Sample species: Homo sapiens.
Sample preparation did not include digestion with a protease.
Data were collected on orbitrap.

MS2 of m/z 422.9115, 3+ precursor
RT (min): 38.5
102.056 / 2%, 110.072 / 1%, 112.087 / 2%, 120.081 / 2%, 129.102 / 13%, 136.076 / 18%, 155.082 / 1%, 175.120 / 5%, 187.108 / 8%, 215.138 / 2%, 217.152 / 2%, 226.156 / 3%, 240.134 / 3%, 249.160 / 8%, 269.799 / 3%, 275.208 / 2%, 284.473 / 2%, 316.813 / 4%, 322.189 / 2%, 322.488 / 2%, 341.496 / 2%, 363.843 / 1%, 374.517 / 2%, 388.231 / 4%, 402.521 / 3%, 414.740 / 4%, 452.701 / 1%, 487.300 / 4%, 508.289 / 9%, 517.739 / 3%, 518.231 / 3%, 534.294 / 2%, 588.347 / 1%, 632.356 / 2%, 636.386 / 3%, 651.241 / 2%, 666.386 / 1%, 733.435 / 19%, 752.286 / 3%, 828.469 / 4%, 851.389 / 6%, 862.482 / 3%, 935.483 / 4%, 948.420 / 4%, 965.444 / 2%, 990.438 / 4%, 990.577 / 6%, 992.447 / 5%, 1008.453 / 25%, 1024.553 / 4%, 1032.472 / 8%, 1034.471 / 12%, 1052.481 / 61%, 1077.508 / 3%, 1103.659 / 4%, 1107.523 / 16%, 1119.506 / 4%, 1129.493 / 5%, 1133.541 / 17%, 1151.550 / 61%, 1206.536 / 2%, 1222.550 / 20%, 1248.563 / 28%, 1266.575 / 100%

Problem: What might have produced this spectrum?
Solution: YIKEPKSVFR (0.99)

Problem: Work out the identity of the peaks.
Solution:
y1: 175.120
y2: 322.189
y4: 508.289
y5: 636.386
y6: 733.435
y7: 862.482
y8: 990.577
y9: 1103.659
b4: 534.294
b7-H2O: 828.469
b7-H2O++: 414.740
a2: 249.160
immonium E: 102.056
immonium R-NH3: 112.087
immonium F: 120.081
immonium Y: 136.076

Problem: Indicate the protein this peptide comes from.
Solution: Isoleucine--tRNA ligase, mitochondrial (IARS2, Q9NSE4), residues 851 to 860.